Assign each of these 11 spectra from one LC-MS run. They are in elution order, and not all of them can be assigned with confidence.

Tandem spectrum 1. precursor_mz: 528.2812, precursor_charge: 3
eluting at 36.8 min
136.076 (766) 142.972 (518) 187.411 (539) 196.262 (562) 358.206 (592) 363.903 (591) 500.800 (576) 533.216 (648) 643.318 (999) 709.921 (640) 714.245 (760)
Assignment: APKISMPDVDLHMK isolated at M+1, long shot
Precursor neutral mass: 1581.822 Da (M+1 peak)
Peak assignments:
643.318 y5

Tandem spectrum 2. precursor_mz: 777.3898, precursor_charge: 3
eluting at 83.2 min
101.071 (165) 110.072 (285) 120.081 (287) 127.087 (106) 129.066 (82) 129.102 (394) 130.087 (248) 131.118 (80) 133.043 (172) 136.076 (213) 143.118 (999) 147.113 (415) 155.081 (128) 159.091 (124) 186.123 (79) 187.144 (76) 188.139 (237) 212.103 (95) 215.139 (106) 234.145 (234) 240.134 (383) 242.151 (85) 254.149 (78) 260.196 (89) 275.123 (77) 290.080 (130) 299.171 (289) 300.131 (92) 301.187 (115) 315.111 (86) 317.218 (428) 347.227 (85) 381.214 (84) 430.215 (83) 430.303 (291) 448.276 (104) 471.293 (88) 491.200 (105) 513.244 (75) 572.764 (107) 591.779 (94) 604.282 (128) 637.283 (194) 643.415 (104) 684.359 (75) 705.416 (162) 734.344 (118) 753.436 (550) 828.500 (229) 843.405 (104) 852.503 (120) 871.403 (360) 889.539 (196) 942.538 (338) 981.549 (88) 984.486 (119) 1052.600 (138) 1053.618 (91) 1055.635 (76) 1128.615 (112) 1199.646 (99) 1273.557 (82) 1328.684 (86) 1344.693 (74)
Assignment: (cam)-IQMLDDTQEAFEVPQRAPGK, likely
Precursor neutral mass: 2329.148 Da
Peak assignments:
143.118 a1
753.436 y7
147.113 y1
129.102 y1-H2O
299.171 b2
120.081 immonium F
130.087 y1-NH3
101.071 immonium Q
852.503 y8
301.187 y3
1128.615 y10
1199.646 y11
981.549 y9
1328.684 y12
430.215 b3
186.123 y2-H2O

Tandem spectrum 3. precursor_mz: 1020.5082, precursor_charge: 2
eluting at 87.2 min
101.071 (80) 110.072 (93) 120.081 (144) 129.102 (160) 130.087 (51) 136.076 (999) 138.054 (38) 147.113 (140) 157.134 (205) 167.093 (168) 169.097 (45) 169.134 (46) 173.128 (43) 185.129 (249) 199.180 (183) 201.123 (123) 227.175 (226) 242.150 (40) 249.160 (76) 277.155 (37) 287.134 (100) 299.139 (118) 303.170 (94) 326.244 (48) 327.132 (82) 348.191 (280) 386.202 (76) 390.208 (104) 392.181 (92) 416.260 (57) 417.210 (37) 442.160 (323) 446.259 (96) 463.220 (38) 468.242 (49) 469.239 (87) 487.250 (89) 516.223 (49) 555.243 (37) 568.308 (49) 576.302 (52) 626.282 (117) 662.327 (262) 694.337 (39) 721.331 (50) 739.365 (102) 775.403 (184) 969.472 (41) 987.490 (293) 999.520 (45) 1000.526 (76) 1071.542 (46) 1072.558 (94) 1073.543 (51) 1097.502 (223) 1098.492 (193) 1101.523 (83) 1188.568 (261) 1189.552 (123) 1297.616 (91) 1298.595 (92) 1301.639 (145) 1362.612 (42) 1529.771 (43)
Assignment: ALYYDLISNPDIH(cam)GTYK, likely
Precursor neutral mass: 2039.002 Da
Peak assignments:
136.076 immonium Y
442.160 internal YYD
987.490 y8
348.191 b3
662.327 y5
1188.568 y10
185.129 b2
227.175 internal LI
157.134 a2
775.403 y6
199.180 internal LI-CO
129.102 y1-H2O
1301.639 y11
147.113 y1
201.123 internal IS
299.139 internal YY-CO
626.282 b5
739.365 b6
110.072 immonium H
392.181 internal YDL
1101.523 y9
327.132 internal YY
249.160 internal LY-CO
130.087 y1-NH3
468.242 y4
516.223 internal H(cam)GTY
173.128 internal IS-CO
1529.771 y13
969.472 y8-H2O
277.155 internal LY
555.243 internal LYYD

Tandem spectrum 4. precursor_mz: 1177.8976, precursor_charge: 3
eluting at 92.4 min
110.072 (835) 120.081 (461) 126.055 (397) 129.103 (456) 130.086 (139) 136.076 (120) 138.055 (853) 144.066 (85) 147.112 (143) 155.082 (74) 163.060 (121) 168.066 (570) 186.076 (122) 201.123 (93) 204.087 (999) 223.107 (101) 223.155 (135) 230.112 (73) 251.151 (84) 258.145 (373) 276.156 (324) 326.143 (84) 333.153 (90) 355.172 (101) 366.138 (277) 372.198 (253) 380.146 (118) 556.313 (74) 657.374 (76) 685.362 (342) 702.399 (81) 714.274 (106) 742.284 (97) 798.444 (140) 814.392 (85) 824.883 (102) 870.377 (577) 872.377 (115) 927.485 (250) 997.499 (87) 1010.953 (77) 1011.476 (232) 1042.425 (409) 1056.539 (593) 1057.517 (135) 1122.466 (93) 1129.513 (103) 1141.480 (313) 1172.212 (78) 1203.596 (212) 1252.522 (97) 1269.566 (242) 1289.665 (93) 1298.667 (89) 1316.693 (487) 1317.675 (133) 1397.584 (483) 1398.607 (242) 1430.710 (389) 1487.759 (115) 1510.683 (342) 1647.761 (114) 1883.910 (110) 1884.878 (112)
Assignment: TNRLAELEEFINGPNNAHIQQVGDRC(cam)YDEK isolated at M+1, likely; alternatively TNRLAELEEFINGPNN(deam)AHIQQVGDRC(cam)YDEK, long shot; alternatively TNRLAELEEFINGPN(deam)NAHIQQVGDRC(cam)YDEK, long shot
The extra dalton could be deamidation or an isotope peak.
Precursor neutral mass: 3530.671 Da (M+1 peak)
Peak assignments under the best match:
110.072 immonium H
1056.539 b9
870.377 y6
1316.693 b11
1397.584 y11
120.081 immonium F
129.103 y1-H2O
1042.425 y8
1430.710 b12
258.145 y2-H2O
685.362 b6
1510.683 y12
276.156 y2
1141.480 y9
372.198 b3
927.485 b8
1269.566 y10
1203.596 b10
147.112 y1
798.444 b7
130.086 y1-NH3
223.155 internal HI-CO
136.076 immonium Y
1487.759 b13
1647.761 y13
1883.910 b17
714.274 y5
355.172 b3-NH3
1252.522 y10-NH3
1298.667 b11-H2O
251.151 internal HI
326.143 internal PNN
556.313 b5
155.082 internal GP

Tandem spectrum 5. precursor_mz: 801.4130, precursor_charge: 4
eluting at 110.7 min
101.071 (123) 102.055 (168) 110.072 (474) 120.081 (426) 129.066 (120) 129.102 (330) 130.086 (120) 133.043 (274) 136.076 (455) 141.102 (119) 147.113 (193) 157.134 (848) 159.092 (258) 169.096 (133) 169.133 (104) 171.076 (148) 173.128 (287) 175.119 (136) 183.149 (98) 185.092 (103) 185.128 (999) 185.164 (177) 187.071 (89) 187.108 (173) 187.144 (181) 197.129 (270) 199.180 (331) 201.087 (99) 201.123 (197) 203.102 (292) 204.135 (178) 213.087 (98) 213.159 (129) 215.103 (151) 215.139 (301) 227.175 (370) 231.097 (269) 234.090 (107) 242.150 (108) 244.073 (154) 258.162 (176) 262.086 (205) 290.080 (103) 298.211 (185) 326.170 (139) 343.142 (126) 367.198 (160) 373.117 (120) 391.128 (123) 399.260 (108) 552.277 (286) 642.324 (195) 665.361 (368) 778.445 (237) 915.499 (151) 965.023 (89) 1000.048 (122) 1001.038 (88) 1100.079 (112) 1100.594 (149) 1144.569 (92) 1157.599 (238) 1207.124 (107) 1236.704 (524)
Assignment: ALLTEC(cam)TVDAEAFNLRGQSPLHILGQYGK isolated at M+1, near certain
Protein match: Rabankyrin-5 (Ankfy1, Q810B6) | Precursor neutral mass: 3201.623 Da (M+1 peak)
Peak assignments:
185.128 b2
157.134 a2
110.072 immonium H
136.076 immonium Y
120.081 immonium F
227.175 internal LL
665.361 y6
199.180 internal LL-CO
129.102 y1-H2O
215.139 internal LT
203.102 internal TE-CO
173.128 internal TV-CO
552.277 y5
133.043 immonium C(cam)
197.129 internal LT-H2O
231.097 internal TE
1157.599 y21²⁺
778.445 y7
262.086 internal C(cam)T
201.123 internal TV
147.113 y1
298.211 b3
187.144 internal LT-CO
204.135 y2
187.108 y2-NH3
102.055 immonium E
367.198 y3
244.073 internal C(cam)T-H2O
215.103 internal VD
915.499 y8
101.071 immonium Q
391.128 internal TEC(cam)
1000.048 y18²⁺
130.086 y1-NH3
373.117 internal TEC(cam)-H2O
1100.079 y20²⁺
399.260 b4
234.090 internal C(cam)T-CO
1207.124 y22²⁺
185.092 internal SP
290.080 internal EC(cam)
201.087 internal AE
213.087 internal TE-H2O
187.071 internal DA

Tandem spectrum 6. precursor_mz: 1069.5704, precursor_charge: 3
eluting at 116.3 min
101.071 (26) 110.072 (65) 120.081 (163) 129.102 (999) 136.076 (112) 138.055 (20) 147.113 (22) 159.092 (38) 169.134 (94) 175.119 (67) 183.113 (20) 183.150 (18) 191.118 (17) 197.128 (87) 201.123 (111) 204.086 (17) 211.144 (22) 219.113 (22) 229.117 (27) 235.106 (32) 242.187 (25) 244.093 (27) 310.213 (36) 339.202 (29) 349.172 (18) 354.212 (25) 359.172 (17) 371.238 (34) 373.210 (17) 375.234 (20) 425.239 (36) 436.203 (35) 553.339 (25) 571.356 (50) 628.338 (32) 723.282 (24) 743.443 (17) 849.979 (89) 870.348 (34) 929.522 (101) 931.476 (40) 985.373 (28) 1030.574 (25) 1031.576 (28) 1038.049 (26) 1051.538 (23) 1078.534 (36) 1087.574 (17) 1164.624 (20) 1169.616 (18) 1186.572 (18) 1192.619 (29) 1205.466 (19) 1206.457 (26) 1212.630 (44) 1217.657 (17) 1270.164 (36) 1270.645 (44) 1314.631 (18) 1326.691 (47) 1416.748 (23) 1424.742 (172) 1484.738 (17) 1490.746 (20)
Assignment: DLKPVLDSYVFNDGSSRELVNLTGTIPVR isolated at M+2, very likely
Protein match: Tumor susceptibility gene 101 protein (Tsg101, Q61187) | Precursor neutral mass: 3205.689 Da (M+2 peak)
Peak assignments:
1424.742 y26²⁺
120.081 immonium F
136.076 immonium Y
201.123 a2
849.979 y16²⁺
175.119 y1
1326.691 y24²⁺
1212.630 y22²⁺
310.213 internal PVL
1270.164 y23²⁺
425.239 internal PVLD
371.238 y3
339.202 b3-H2O
229.117 b2
1038.049 y19²⁺
354.212 y3-NH3
553.339 b5
743.443 y7
373.210 internal LTGT
1087.574 y20²⁺

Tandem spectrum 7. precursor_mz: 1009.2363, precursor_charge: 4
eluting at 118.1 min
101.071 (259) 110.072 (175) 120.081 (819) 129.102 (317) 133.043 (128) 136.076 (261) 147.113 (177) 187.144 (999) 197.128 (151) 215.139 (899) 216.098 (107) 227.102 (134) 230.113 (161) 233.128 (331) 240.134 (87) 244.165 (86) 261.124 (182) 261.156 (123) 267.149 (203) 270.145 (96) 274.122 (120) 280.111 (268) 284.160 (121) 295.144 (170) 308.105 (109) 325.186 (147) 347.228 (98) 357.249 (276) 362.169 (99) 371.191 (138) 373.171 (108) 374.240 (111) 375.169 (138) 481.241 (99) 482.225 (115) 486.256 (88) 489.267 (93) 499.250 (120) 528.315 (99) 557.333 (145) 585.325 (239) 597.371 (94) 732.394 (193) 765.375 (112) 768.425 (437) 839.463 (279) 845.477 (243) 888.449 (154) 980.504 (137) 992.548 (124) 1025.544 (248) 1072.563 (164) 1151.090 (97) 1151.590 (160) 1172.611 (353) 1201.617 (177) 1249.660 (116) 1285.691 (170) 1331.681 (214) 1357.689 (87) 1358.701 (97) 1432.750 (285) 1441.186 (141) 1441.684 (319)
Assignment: ITQSSLTIC(cam)FPEYTGANKYDEAASYIQSKFEDLNK isolated at M+2, toss-up
Precursor neutral mass: 4032.916 Da (M+2 peak)
Peak assignments:
187.144 a2
215.139 b2
120.081 immonium F
1441.684 y25²⁺ M+1
129.102 y1-H2O
136.076 immonium Y
101.071 immonium Q
147.113 y1
230.113 internal TGA
197.128 b2-H2O
325.186 b3-H2O
1441.186 y25²⁺
375.169 internal TIC(cam)
980.504 y8
133.043 immonium C(cam)
261.156 y2
499.250 b5-H2O
765.375 y6
374.240 y3
489.267 y4

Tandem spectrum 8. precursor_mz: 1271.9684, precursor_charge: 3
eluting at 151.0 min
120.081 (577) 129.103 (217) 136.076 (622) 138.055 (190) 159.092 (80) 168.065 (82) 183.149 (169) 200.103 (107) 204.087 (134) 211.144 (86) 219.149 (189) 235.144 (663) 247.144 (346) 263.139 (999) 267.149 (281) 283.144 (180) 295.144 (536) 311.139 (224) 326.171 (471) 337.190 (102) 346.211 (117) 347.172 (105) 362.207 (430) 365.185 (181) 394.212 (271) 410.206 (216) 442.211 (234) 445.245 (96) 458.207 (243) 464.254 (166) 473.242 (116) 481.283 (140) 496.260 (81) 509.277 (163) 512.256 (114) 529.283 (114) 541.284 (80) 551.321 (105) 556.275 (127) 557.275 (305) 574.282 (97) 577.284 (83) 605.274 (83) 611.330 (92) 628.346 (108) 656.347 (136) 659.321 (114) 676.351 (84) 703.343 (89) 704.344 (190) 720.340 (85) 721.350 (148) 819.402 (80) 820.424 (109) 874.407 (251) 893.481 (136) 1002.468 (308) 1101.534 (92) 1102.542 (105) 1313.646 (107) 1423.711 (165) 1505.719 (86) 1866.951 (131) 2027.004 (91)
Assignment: YVVFFFYPLDFTFVC(cam)PTEIIAFSDRADEFKK isolated at M+2, very likely
Protein match: Peroxiredoxin-1 (Prdx1, P35700) | Precursor neutral mass: 3812.883 Da (M+2 peak)
Peak assignments:
263.139 b2
235.144 a2
136.076 immonium Y
120.081 immonium F
326.171 internal PLD
362.207 b3
394.212 internal VFF
458.207 internal FFY
442.211 internal FFF
129.103 y1-H2O
1423.711 y24²⁺
509.277 b4
481.283 a4
893.481 y7
656.347 b5
1866.951 y16
346.211 internal VVF
473.242 internal PLDF
628.346 a5
1313.646 y11
551.321 y4
2027.004 y17
605.274 internal FFFY
541.284 internal VFFF

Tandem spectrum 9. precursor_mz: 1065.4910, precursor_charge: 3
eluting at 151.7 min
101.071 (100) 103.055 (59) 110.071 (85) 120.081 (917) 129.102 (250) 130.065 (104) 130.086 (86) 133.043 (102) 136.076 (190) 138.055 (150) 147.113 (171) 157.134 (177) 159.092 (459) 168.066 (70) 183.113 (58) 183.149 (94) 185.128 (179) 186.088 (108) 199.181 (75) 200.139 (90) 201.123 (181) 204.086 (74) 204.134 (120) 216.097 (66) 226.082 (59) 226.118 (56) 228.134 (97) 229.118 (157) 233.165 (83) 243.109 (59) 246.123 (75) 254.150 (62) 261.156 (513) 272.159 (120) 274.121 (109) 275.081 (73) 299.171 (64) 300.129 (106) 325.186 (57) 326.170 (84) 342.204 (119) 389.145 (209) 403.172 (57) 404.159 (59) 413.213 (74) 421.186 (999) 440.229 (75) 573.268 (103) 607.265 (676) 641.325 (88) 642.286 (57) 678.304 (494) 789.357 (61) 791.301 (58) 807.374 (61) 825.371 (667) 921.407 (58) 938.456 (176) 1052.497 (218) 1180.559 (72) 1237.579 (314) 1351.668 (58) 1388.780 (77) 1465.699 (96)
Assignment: ALSWDSFNTGDC(cam)FILDLGQNIFAWC(cam)GGK isolated at M+2, near certain
Protein match: Macrophage-capping protein (Capg, Q99LB4) | Precursor neutral mass: 3193.451 Da (M+2 peak)
Peak assignments:
421.186 y4
120.081 immonium F
607.265 y5
825.371 y7
261.156 y3
678.304 y6
159.092 immonium W
1237.579 y11
129.102 y1-H2O
1052.497 y9
389.145 internal SWD
201.123 internal LS
185.128 b2
157.134 a2
938.456 y8
147.113 y1
229.118 internal LD
204.134 y2
272.159 b3
342.204 internal ILD
274.121 internal SW
186.088 internal GQ
300.129 internal GQN
573.268 b5
133.043 immonium C(cam)
101.071 immonium Q
228.134 internal NI
1465.699 y13
200.139 internal NI-CO
130.086 y1-NH3
246.123 internal SW-CO
440.229 b4-H2O
413.213 internal LGQN
275.081 internal C(cam)GG
1180.559 y10
216.097 internal NT
299.171 internal LGQ
254.150 b3-H2O
789.357 b7-H2O
807.374 b7
243.109 internal QN
404.159 y4-NH3
921.407 b8
183.113 internal LS-H2O
642.286 b6-H2O

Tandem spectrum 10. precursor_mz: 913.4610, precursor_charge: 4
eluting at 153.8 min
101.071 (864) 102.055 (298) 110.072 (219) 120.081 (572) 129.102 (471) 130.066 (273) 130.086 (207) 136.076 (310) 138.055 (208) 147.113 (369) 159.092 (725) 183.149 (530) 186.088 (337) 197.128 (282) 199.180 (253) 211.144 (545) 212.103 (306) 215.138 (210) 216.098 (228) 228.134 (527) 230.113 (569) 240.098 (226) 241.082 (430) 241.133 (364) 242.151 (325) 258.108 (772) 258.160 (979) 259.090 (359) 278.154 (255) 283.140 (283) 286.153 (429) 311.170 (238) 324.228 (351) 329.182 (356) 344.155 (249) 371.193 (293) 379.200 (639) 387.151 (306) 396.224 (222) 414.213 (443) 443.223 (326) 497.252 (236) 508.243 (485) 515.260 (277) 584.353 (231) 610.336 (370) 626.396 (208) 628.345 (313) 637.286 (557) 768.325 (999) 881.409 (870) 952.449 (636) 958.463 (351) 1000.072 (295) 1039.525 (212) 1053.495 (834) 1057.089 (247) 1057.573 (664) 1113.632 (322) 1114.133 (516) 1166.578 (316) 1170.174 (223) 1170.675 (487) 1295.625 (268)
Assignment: WVQTLSEQVQEELLSSQVTQELRALMDETMK isolated at M+1, very likely
Protein match: Apolipoprotein E (APOE, P02649) | Precursor neutral mass: 3649.815 Da (M+1 peak)
Peak assignments:
258.160 a2
101.071 immonium Q
159.092 immonium W
379.200 y3
508.243 y4
129.102 y1-H2O
414.213 b3
286.153 b2
610.336 b5-H2O
147.113 y1
329.182 internal VQT
628.345 b5
387.151 internal QEE
102.055 immonium E
371.193 internal QEL
515.260 b4
278.154 y2
311.170 internal VQT-H2O
497.252 b4-H2O
130.086 y1-NH3

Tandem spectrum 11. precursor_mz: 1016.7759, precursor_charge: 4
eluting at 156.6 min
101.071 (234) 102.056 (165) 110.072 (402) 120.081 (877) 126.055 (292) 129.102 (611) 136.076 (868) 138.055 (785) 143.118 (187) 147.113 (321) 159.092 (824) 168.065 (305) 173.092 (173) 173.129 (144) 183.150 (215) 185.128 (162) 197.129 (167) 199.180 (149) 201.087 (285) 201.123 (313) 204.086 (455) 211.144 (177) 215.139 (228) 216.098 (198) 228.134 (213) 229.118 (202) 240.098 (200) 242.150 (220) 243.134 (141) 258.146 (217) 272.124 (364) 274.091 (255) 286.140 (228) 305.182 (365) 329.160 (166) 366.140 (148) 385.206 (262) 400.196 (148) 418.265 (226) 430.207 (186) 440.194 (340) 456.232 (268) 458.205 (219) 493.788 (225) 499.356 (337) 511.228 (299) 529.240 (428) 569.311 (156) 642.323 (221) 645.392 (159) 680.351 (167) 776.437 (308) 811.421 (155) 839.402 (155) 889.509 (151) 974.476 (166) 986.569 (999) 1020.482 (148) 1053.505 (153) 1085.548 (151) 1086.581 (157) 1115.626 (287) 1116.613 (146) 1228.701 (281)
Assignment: EAAWAITNYTSGGTVEQIVYLVHC(cam)GIIEPLMNLLSAK isolated at M+2, very likely
Protein match: Importin subunit alpha-1 (Kpna2, P52293) | Precursor neutral mass: 4063.074 Da (M+2 peak)
Peak assignments:
986.569 y9
136.076 immonium Y
159.092 immonium W
129.102 y1-H2O
529.240 b5
110.072 immonium H
305.182 y3
272.124 b3
440.194 b4-H2O
147.113 y1
201.123 y2-NH3
776.437 y7
511.228 b5-H2O
201.087 b2
1228.701 y11
101.071 immonium Q
215.139 internal IT
418.265 y4
493.788 y9²⁺
642.323 b6
242.150 internal QI
458.205 b4
258.146 internal GTV
183.150 internal PL-CO
228.134 internal NL
229.118 internal VE
216.098 internal TN
430.207 a4
211.144 internal PL
173.092 a2
197.129 internal IT-H2O
329.160 internal AAW
102.056 a1
185.128 internal AI
645.392 y6
569.311 internal PLMNL
839.402 b8-H2O
889.509 y8
400.196 internal AAWA
1020.482 b9
243.134 internal IE

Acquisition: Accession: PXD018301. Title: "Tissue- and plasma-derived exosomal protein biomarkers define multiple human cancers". The study covers Homo sapiens and Mus musculus. Sample details: strain: Pan02 (pancreatic cancer cell line); material: exosomes from cell culture supernatant; extract: sequential ultracentrifugation, tryptic digest. Proteins were cut into peptides with trypsin. Peptide fragmentation: HCD.